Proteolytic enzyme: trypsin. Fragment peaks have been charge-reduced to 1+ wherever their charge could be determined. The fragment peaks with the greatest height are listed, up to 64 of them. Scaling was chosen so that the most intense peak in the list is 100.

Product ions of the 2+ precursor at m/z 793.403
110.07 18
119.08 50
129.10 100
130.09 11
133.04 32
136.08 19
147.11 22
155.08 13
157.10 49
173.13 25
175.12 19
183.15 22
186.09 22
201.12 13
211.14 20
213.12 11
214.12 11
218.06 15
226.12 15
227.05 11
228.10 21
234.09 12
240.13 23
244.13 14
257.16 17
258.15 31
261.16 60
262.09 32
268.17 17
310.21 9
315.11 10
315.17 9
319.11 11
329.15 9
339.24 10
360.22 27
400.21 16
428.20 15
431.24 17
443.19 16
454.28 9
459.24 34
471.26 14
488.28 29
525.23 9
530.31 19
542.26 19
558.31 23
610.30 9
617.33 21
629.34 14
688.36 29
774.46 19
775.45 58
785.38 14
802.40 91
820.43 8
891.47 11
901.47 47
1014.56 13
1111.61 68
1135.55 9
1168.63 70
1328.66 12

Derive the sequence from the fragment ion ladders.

The precursor is at m/z 793.403, its charge is 2+, and its neutral mass is 1584.791 Da.

y series | from C-terminus | start H2O + H+ (19.018):
y1 147.11: +128.09 = K
y2 261.16: +114.05 = N
y3 360.22: +99.06 = V
y4 488.28: +128.06 = Q
y5 617.33: +129.05 = E
y6 688.36: +71.03 = A
y7 802.40: +114.04 = N
y8 901.47: +99.07 = V
y9 1014.56: +113.09 = L/I
y10 1111.61: +97.05 = P
y11 1168.63: +57.02 = G
y12 1328.66: +160.03 = C(+57.02)
Between the last y ion and the whole peptide (MH+): 257.14 = a gap consistent with E + K, or R + T

Start at 1.007 (a proton) and follow the b series from the N-terminus:
b ion 157.10: +156.09 = a gap consistent with R, or G + V
b ion 258.15: +101.05 = T

The steps fix (156.09 Da)TC[Carbamidomethyl]GPLVNAEQVNK, where a mass stands for residues that they leave open. Leu and Ile weigh the same, so both are written L.

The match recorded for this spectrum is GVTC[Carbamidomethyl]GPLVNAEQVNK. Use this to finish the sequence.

- GV: calculated 156.090, observed 156.09
Calculated mass 1584.793 Da; observed 1584.791 Da.

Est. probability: 0.99
Ions assigned: a2 at 129.10, y1-NH3 at 130.09, immonium C(cam) at 133.04, y1 at 147.11, int GP at 155.08, b2 at 157.10, int VT-CO at 173.13, int PL-CO at 183.15, int NA at 186.09, int VT at 201.12, int PL at 211.14, int VN at 214.12, int C[Carbamidomethyl]G at 218.06, int TC[Carbamidomethyl]-CO at 234.09, b3-H2O at 240.13, y2-NH3 at 244.13, b3 at 258.15, y2 at 261.16, int TC[Carbamidomethyl] at 262.09, int GPL at 268.17, int PLV at 310.21, int C[Carbamidomethyl]GP at 315.11, int TC[Carbamidomethyl]G at 319.11, int AEQ at 329.15, y3 at 360.22, int C[Carbamidomethyl]GPL at 428.20, int NAEQ at 443.19, y4-NH3 at 471.26, y4 at 488.28, y5 at 617.33, y6 at 688.36, y7-NH3 at 785.38, y7 at 802.40, y8 at 901.47, y9 at 1014.56, y10 at 1111.61, y11 at 1168.63, y12 at 1328.66